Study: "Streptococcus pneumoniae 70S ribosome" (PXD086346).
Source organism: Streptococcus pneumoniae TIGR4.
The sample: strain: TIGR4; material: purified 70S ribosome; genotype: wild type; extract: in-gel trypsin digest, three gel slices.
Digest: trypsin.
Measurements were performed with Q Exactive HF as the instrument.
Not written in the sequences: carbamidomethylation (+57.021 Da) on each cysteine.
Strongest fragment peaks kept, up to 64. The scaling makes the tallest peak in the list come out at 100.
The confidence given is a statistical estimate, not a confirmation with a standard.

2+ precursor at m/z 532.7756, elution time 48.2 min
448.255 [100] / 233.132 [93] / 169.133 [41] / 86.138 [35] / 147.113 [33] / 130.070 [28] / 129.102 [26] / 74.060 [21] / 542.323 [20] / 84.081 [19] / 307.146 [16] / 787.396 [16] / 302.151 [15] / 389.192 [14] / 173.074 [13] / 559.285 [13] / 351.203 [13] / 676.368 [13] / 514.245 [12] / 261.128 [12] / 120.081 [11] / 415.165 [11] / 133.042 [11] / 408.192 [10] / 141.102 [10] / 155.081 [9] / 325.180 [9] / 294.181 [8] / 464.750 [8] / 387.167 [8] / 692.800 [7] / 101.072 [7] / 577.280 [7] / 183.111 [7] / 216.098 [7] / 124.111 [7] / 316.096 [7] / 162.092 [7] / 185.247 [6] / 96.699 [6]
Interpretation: M[+15.9949]IQVEPGFK, confident, 99%
Mods: oxidation on M1
Molecular formula: C48H77N11O14S
Theoretical neutral mass: 1063.5372 Da
Mass error: -0.5 ppm
Share of listed intensity explained: 54%
Backbone bonds with an ion: 6 of 8
Protein: Amino acid ABC transporter, amino acid-binding protein/permease protein (SP_0453, A0A0H2UNP9)
Precursor neutral mass: 1063.537 Da
Order taken from the database: M1-I2, V4-E5
Fragment assignments:
immonium K-NH3: 84.081
immonium Q: 101.072
immonium F: 120.081
y1-H2O: 129.102
y1: 147.113
int. PG: 155.081
a2: 233.132
b2: 261.128
y2: 294.181
int. PGF: 302.151
y3: 351.203
y4: 448.255
y5-H2O: 559.285
y6: 676.368
y7-NH3: 787.396